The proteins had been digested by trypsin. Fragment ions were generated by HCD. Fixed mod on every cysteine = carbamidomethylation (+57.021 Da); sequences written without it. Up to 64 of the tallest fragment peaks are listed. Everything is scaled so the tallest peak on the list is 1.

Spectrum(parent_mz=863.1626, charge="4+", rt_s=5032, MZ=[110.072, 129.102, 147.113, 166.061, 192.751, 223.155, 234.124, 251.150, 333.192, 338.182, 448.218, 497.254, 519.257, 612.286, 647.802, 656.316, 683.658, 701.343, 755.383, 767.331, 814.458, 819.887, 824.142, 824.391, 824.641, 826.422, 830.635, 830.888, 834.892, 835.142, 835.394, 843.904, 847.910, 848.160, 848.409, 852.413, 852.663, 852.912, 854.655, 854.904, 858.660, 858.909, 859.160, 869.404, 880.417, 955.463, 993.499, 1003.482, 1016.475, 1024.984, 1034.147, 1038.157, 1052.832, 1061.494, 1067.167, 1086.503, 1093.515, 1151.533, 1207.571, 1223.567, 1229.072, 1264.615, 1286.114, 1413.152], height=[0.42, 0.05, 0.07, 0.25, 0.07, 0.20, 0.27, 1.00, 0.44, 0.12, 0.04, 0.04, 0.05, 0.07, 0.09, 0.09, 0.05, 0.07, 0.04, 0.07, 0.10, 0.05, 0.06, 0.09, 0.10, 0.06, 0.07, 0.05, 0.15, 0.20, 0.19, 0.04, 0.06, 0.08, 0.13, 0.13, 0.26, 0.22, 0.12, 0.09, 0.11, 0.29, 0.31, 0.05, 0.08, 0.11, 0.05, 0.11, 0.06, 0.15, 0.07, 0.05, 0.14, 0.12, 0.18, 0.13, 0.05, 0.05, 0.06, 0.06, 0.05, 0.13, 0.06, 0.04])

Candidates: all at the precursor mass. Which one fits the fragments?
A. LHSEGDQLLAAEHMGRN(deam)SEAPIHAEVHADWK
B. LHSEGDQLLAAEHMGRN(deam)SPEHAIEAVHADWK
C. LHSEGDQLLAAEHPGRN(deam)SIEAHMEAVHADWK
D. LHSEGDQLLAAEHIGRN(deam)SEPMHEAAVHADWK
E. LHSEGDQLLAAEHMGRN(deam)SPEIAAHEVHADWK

LHSEGDQLLAAEHPGRN(deam)SIEAHMEAVHADWK, choice C. b and y ions matched in the spectrum: 22 for A, 23 for B, 26 for C, 22 for D and 21 for E.

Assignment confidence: 0.98
Matched peaks: imm H = 110.07 | y1-H2O = 129.10 | y1 = 147.11 | a2 = 223.16 | b2 = 251.15 | y2 = 333.19 | b3 = 338.18 | y3 = 448.22 | b9^2 = 497.25 | y4 = 519.26 | y10^2 = 612.29 | y11^2 = 647.80 | y5 = 656.32 | y18^3 = 683.66 | b13^2 = 701.34 | y6 = 755.38 | b7 = 767.33 | y7 = 826.42 | y30^4 = 834.89 | y30^4+i = 835.14 | y30^4+2i = 835.39 | b16-NH3^2 = 847.91 | parent-H2O^4 = 858.66 | parent-NH3^4 = 858.91 | parent-NH3^4+i = 859.16 | b8 = 880.42 | y8 = 955.46 | b9 = 993.50 | y18-NH3^2 = 1016.48 | y18^2 = 1024.98 | y28^3 = 1038.16 | y29^3 = 1067.17 | y9 = 1086.50 | y19^2 = 1093.52 | y10 = 1223.57 | y22^2 = 1229.07 | b12 = 1264.62